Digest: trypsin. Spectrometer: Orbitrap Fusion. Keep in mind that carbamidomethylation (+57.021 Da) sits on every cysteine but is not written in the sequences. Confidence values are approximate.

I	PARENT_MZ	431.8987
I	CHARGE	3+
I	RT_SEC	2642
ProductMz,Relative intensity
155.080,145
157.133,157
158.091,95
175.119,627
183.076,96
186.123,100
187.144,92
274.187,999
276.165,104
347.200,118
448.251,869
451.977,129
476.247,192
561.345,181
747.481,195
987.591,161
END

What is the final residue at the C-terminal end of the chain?
R, that is, arginine.

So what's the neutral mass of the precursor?
It comes to 1292.674 Da, via (m/z − 1.00728) × 3.

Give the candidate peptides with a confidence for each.
1) KGVYIEQSDVR | confident, 99%

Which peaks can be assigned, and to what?
158.09 -> y1-NH3; 175.12 -> y1; 186.12 -> b2; 274.19 -> y2; 448.25 -> b4; 476.25 -> y4; 561.35 -> b5

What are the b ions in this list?
b2, b4 and b5.

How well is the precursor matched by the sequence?
Since the calculated m/z is 431.8981, the error works out to +1.4 ppm.

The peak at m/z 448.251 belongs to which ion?
The peak at m/z 448.251 is b4: the first 4 residues (KGVY), charge 1+.

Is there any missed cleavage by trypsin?
Missed after K1; count 1.